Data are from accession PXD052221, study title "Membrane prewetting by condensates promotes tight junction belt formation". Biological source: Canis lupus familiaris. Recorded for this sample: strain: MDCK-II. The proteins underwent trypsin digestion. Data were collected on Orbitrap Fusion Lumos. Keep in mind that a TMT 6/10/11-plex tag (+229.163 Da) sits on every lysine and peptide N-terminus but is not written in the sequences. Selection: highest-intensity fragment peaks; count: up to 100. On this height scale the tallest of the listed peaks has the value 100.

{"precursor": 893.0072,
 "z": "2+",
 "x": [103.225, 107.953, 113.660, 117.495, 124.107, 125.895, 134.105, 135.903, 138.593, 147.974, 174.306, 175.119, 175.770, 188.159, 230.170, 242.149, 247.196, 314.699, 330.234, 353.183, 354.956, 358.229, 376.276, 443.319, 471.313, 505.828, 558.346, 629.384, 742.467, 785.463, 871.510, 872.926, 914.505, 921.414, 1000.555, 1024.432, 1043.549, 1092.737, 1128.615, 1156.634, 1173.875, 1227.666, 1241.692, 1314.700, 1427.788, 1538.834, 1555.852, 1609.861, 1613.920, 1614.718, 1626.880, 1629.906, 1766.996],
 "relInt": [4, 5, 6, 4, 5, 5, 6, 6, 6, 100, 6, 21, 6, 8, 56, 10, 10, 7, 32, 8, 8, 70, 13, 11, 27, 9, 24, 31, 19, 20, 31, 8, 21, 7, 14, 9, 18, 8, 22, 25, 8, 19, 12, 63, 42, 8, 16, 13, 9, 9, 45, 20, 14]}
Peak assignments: y1 = 175.119 | y6 = 785.463 | y7 = 914.505 | y8 = 1043.549 | y9 = 1156.634 | y10 = 1227.666 | y11 = 1314.700 | y12 = 1427.788 | b1 = 358.229 | b2 = 471.313 | b3 = 558.346 | b4 = 629.384 | b5 = 742.467 | b6 = 871.510 | b7 = 1000.555 | b8 = 1128.615 | b9 = 1241.692 | a1 = 330.234 | a2 = 443.319 | internal-QL = 242.149 | cleaved tag = 230.170
Call: QISALEEQLQQIR
ID confidence: confident, 99%
Mods: only the fixed ones | Precursor mass error: +0.2 ppm | Protein's organism: Homo sapiens | Termini: one end was not made by the enzyme | Stretches of unproven order: Q10-I12